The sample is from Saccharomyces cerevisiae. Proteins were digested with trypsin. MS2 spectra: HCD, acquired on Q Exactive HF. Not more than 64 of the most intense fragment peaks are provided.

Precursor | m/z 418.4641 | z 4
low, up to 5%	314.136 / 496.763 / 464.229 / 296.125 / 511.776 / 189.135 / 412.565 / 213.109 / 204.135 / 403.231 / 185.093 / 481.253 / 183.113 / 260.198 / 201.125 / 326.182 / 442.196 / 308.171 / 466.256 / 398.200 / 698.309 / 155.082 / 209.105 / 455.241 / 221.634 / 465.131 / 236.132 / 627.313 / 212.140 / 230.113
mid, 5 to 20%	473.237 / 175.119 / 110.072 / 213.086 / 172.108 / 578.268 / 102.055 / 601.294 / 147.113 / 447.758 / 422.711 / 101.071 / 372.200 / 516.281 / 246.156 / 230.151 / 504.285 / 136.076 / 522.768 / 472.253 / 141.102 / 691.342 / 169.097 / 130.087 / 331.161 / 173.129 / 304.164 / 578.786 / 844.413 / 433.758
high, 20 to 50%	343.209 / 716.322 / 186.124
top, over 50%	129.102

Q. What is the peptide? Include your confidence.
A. GKPDTQVTKDEEPAR, confident

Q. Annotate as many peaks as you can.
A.
m/z 101.07: imm Q
m/z 102.06: imm E
m/z 169.10: b2-NH3
m/z 172.11: y3^2+
m/z 175.12: y1
m/z 186.12: b2
m/z 246.16: y2
m/z 296.13: int(PDT-H2O)
m/z 314.14: int(PDT)
m/z 326.18: y3-NH3
m/z 343.21: y3
m/z 398.20: b4
m/z 422.71: y7^2+
m/z 442.20: int(PDTQ)
m/z 464.23: y8-H2O^2+
m/z 472.25: y4
m/z 473.24: y8^2+
m/z 522.77: y9^2+
m/z 601.29: y5
m/z 627.31: b6
m/z 698.31: y6-H2O
m/z 716.32: y6
m/z 844.41: y7

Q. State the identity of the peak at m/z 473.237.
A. The ion at m/z 473.237 is y8^2+, corresponding to the last 8 residues (TKDEEPAR), charge 2+.

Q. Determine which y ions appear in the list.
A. y1, y2, y3, y4, y5, y6, y7, y8 and y9.

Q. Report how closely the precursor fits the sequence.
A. Calc. m/z 418.4641, error +0.1 ppm.